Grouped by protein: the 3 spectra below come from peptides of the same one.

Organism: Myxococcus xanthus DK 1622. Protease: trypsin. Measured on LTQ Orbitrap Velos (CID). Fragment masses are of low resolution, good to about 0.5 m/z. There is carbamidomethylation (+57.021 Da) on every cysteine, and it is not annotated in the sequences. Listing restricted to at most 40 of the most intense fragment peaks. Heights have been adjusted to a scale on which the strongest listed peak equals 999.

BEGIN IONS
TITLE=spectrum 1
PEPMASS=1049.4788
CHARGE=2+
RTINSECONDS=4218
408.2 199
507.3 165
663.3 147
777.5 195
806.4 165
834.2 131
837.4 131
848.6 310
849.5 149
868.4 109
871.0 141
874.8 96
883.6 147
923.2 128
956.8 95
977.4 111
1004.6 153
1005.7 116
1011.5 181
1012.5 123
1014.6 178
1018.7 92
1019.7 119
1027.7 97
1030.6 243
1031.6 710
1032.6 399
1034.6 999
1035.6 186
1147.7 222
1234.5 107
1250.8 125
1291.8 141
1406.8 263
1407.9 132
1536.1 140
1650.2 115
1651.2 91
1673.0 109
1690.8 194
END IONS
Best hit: YWVNEDGSLGEANGVVCTK (99%)
Fragment matches: 1034.6 [y10], 848.6 [y8], 1406.8 [y14], 1147.7 [y11], 408.2 [y3], 777.5 [y7], 1690.8 [b16], 1035.6 [y10 isotope], 507.3 [y4], 849.5 [y8 isotope], 663.3 [y6], 1291.8 [y13], 1407.9 [y14 isotope], 977.4 [y9]

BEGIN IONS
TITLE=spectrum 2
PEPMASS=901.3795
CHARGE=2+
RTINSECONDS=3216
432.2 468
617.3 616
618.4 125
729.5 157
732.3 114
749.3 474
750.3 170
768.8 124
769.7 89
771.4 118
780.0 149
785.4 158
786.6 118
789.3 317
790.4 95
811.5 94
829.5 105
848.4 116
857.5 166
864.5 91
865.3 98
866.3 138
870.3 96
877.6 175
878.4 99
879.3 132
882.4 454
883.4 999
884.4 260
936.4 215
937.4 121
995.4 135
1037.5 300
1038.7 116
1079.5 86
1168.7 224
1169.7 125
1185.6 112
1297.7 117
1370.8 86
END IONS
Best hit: GSVTCEMTFGDGKPCR (90%)
Fragment matches: 617.3 [y5], 432.2 [y3], 789.3 [y7], 1037.5 [y9], 936.4 [y8], 729.5 [y12(2+)], 780.0 [y13(2+)], 866.3 [b8], 995.4 [b9-H2O], 618.4 [y5 isotope], 937.4 [y8 isotope], 1297.7 [y11], 848.4 [b8-H2O], 1038.7 [y9 isotope], 732.3 [y6], 829.5 [y14(2+)], 790.4 [y7 isotope]

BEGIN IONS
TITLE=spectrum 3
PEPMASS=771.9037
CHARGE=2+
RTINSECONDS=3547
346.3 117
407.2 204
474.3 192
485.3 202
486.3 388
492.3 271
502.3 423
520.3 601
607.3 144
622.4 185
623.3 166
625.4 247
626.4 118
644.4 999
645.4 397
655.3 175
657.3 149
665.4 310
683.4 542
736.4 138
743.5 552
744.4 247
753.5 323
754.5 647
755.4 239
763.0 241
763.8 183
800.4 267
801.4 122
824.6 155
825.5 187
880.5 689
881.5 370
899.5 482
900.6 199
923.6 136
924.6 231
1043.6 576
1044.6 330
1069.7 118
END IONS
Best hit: LGESIYHVGLQGNR (99%)
Fragment matches: 644.4 [y6], 880.5 [y8], 1043.6 [y9], 743.5 [y7], 899.5 [b8], 645.4 [y6 isotope], 881.5 [y8 isotope], 1044.6 [y9 isotope], 800.4 [b7], 744.4 [y7 isotope], 763.0 [precursor-H2O(2+)], 900.6 [b8 isotope], 474.3 [y4], 622.4 [y11(2+)], 801.4 [b7 isotope], 1069.7 [b10], 346.3 [y3]

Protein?
Acyl-CoA dehydrogenase (MXAN_0422, Q1DF80).

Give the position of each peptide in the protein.
YWVNEDGSLGEANGVVCTK (237-255), GSVTCEMTFGDGKPCR (264-279), LGESIYHVGLQGNR (516-529).

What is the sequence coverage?
Of the 604 residues in the protein, the peptides cover 49, or 8%.